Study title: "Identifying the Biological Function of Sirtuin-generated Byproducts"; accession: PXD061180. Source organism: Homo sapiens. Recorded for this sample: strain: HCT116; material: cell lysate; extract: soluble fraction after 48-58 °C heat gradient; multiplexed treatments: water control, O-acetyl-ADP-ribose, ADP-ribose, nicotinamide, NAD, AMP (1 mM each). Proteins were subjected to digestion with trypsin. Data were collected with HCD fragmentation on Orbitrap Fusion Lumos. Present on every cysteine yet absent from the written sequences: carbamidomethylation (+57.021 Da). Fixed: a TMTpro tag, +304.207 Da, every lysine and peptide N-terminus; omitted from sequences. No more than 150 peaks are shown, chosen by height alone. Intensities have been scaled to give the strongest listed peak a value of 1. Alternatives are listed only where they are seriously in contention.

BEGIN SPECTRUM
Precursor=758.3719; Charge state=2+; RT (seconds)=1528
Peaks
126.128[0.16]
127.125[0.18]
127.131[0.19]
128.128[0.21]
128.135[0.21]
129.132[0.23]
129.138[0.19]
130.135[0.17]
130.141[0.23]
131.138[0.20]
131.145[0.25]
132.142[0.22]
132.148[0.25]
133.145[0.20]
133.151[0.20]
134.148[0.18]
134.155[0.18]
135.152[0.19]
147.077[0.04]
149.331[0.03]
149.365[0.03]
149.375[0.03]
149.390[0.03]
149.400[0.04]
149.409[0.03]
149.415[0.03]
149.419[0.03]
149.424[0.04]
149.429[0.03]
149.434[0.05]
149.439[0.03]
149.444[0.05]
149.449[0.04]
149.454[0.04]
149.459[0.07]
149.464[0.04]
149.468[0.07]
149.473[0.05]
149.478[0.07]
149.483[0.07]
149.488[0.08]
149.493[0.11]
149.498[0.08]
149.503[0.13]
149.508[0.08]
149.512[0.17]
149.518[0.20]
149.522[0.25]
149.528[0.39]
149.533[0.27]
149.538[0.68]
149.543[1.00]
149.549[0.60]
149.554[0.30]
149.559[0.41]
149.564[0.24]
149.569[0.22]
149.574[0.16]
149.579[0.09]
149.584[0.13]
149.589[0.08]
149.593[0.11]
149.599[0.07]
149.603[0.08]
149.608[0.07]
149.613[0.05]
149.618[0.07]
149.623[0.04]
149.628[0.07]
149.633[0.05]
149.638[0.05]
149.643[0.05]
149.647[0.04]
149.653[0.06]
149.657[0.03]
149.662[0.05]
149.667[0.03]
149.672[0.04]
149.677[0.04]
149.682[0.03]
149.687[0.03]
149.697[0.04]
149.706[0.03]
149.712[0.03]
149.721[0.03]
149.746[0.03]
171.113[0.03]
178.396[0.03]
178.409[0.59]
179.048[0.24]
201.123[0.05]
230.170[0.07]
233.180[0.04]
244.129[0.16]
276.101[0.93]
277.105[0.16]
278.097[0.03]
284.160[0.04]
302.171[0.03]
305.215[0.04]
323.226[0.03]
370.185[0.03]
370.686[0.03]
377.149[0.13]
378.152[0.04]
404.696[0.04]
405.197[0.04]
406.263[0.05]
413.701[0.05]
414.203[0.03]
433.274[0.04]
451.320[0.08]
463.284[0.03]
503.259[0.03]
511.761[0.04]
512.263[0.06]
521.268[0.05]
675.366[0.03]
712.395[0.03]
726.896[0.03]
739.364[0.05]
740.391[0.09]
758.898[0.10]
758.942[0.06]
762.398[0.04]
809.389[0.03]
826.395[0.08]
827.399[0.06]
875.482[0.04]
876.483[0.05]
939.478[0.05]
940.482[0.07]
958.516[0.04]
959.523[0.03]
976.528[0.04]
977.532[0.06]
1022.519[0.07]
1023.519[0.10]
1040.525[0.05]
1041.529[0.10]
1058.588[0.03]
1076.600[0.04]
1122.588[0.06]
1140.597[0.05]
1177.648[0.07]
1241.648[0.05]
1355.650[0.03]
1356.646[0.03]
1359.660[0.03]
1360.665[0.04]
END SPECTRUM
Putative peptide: TGM[+15.9949]ESLTVTPC (90%)
Modified residues: oxidation on M3; Chemical formula: C56[13C]7H107N13[15N]2O23S2; Bonds covered: 9 of 10; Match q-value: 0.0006; Protein match: Pre-mRNA-splicing factor ATP-dependent RNA helicase DHX16 (DHX16, O60231); Precursor neutral mass: 1514.729 Da; Specificity: one end was not made by the enzyme
Explained peaks: 126.128 is reporter ion | 127.125 is reporter ion | 127.131 is reporter ion | 128.128 is reporter ion | 128.135 is reporter ion | 129.132 is reporter ion | 129.138 is reporter ion | 130.135 is reporter ion | 130.141 is reporter ion | 131.138 is reporter ion | 131.145 is reporter ion | 132.142 is reporter ion | 132.148 is reporter ion | 133.145 is reporter ion | 133.151 is reporter ion | 134.148 is reporter ion | 134.155 is reporter ion | 135.152 is reporter ion | 179.048 is y1 | 276.101 is y2 | 277.105 is y2 M+1 | 305.215 is intact tag | 377.149 is y3 | 378.152 is y3 M+1 | 406.263 is b1 | 463.284 is b2 | 675.366 is b4-CH4SO | 739.364 is b4 | 762.398 is b5-CH4SO | 826.395 is b5 | 827.399 is b5 M+1 | 875.482 is b6-CH4SO | 939.478 is b6 | 976.528 is b7-CH4SO | 1022.519 is b7-H2O | 1040.525 is b7